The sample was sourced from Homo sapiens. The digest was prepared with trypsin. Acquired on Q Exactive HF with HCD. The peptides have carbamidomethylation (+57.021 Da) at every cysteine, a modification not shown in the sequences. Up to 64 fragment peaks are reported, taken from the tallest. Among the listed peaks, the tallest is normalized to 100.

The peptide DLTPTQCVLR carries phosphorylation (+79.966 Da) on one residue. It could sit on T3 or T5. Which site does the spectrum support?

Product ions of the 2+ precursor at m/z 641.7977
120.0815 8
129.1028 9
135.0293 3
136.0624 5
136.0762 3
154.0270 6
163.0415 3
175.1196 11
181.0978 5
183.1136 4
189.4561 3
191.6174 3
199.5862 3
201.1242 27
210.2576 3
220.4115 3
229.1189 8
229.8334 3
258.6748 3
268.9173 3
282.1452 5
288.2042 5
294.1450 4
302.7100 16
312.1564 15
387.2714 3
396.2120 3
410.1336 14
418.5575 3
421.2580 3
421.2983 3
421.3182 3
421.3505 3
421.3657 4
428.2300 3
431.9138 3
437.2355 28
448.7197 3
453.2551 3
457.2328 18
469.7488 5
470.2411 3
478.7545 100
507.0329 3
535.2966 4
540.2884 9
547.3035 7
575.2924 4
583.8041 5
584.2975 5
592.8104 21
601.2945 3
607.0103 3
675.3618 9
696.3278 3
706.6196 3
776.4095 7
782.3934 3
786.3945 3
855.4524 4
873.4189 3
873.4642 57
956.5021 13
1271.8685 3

For b3+ at 410.1336, y7++ at 437.2355 and y7+ at 873.4642, T3 gives a match and placement on T5 gives none. The site is T3, that is, DLT(ph)PTQCVLR.

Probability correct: 99%
Matched peaks: y1+ = 175.1196, a2+ = 201.1242, b2+ = 229.1189, y2+ = 288.2042, b3-H3PO4+ = 312.1564, y3+ = 387.2714, b3+ = 410.1336, y7-H2O++ = 428.2300, y7++ = 437.2355, y8-H3PO4++ = 478.7545, y9-H3PO4++ = 535.2966, y4+ = 547.3035, p-H3PO4++ = 592.8104, y5+ = 675.3618, y6+ = 776.4095, y7-H2O+ = 855.4524, y7+ = 873.4642, y8-H3PO4+ = 956.5021